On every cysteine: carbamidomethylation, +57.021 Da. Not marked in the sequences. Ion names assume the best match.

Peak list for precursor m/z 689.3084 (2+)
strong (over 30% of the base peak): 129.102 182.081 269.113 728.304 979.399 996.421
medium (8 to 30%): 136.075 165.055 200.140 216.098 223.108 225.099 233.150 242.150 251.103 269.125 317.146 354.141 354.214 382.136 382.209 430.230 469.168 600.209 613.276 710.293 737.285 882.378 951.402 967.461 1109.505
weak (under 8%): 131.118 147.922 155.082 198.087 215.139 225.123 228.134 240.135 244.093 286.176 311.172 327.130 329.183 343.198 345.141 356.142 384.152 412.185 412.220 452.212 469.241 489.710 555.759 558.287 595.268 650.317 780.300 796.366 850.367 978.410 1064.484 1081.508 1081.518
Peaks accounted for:
  136.075 Imm-Y
  155.082 internal-PG
  182.081 y1+
  200.140 internal-NI-CO
  225.099 internal-SH
  228.134 internal-NI
  251.103 y2-H2O+
  269.113 y2+
  269.125 internal-PGN
  354.141 internal-SHE
  356.142 b6-NH3++
  382.136 internal-HED
  382.209 internal-PGNI
  384.152 internal-DPGN
  469.168 internal-SHED
  469.241 internal-PGNIS
  489.710 b9-H2O++
  595.268 b5-H2O+
  613.276 b5+
  650.317 y6+
  710.293 b6-H2O+
  728.304 b6+
  882.378 b8+
  978.410 b9-H2O+
  979.399 b9-NH3+
  996.421 b9+
  1081.508 a10+
  1109.505 b10+
Proposed peptide: KMSHEDPGNISY (prob. 0.99)
Molecular formula: C58H88N16O21S; Calculated mass: 1376.6031 Da; Mass error: -0.6 ppm; Explained intensity: 64%; Cleavages seen: 6 of 11; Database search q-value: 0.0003; Stretches of unproven order: K1-E5, P7-G8

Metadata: Sampled organism(s): Caenorhabditis elegans. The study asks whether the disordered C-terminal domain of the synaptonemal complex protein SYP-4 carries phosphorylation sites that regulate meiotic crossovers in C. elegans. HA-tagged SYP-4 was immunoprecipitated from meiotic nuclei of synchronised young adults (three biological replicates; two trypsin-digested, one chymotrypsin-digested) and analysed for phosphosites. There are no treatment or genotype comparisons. Sample details: strain: syp-4::ha(ie29); gfp::cosa-1(meIs8); genotype: HA-tagged SYP-4, GFP-tagged COSA-1; material: meiotic nuclei from germline; time: young adult (48 hours after L1); medium: peptone-enriched nematode growth medium with E. coli OP50; treatment: bait: anti-HA antibody (SYP-4::HA); extract: anti-HA immunoprecipitation, in-gel digestion. Digestion enzyme: chymotrypsin.